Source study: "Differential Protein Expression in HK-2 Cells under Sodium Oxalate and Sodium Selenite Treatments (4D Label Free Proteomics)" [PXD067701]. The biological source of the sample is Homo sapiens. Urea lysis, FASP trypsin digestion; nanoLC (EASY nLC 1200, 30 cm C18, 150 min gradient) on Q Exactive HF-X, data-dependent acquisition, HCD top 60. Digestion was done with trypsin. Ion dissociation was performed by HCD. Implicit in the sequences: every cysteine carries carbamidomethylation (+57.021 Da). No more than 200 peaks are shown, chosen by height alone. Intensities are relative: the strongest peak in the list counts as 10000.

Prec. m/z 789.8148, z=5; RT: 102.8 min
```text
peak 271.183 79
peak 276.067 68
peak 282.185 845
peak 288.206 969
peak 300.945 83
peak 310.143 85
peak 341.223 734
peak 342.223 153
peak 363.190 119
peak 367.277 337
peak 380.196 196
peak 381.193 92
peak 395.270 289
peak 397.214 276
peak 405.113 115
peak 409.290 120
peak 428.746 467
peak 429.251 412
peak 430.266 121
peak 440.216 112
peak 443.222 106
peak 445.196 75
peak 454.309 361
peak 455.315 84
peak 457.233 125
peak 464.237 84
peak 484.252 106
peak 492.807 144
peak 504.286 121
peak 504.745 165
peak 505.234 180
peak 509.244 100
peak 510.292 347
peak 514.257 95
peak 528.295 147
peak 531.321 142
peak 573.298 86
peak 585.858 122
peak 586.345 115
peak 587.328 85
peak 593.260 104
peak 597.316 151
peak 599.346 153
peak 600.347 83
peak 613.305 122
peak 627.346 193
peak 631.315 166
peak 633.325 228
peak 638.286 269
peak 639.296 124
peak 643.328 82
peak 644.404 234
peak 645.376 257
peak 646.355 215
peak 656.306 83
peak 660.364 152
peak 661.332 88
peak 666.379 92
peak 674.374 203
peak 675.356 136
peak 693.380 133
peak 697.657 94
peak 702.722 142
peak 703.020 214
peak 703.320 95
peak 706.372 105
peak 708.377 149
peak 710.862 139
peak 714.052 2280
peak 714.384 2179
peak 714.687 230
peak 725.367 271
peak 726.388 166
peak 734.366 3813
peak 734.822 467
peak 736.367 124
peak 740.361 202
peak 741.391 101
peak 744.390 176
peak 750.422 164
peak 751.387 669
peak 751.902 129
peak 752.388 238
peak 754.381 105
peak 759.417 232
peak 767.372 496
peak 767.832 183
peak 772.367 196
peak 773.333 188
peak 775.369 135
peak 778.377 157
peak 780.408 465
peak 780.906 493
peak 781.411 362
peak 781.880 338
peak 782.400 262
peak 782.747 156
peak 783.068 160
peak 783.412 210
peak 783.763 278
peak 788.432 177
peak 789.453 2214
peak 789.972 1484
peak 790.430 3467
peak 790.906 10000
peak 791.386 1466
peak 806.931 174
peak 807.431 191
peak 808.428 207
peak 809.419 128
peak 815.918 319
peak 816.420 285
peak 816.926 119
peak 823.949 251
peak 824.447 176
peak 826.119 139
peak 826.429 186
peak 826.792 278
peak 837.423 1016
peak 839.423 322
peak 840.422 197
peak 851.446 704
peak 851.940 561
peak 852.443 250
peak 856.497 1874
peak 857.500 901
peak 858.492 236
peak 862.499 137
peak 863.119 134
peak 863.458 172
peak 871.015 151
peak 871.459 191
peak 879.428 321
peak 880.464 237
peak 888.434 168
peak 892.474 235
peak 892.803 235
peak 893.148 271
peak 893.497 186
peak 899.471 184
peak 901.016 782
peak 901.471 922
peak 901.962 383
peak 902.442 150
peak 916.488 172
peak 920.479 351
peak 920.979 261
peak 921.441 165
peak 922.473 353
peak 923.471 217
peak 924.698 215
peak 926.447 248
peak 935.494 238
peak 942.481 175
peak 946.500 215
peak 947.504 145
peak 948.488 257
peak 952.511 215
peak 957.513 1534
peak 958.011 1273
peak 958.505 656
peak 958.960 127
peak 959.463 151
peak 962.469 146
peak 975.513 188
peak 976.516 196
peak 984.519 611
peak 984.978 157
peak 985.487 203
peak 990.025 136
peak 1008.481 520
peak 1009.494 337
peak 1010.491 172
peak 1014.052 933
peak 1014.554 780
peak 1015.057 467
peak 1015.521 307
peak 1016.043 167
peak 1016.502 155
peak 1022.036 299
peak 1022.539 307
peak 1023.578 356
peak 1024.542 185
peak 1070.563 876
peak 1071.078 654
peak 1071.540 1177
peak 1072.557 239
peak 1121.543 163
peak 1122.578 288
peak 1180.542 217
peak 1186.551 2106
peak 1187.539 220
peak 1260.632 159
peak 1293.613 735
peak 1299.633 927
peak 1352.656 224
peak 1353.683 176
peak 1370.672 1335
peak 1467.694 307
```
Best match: LHEEEIQELQAQIQEQHVQIDVDVSKPDLTAALR with a sodium ion in place of a proton (+21.982 Da) (unlocalised)
Match confidence: 40%
Peaks accounted for:
856.497	y8+
288.206	y2+
857.500	y8+ 13C
1008.481	b8+
428.746	y8++
429.251	y8++ 13C
879.428	b7+
638.286	b5+
644.404	y6+
985.487	b16++ 13C
380.196	b3+
899.471	y24+++
504.745	b8++
750.422	y14++
1121.543	b9+
778.377	b19+++
984.978	b16++
492.807	y9++
531.321	y5+
585.858	y11++
440.216	b7++
509.244	b4+
271.183	y2-NH3+